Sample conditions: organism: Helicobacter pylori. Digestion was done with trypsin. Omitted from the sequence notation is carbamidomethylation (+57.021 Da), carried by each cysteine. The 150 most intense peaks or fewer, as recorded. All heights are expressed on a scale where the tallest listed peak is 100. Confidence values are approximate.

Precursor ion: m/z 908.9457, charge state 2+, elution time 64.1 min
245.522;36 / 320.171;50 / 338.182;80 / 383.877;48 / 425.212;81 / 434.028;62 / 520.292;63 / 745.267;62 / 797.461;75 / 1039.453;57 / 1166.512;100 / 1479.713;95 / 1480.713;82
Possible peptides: {"SLHSIIQEGENSEAFR": "60%"}
Assignments:
  320.17 b3-H2O
  338.18 b3
  425.21 b4
  520.29 b5-H2O
  1166.51 y10
  1479.71 y13
  1480.71 y13 isotope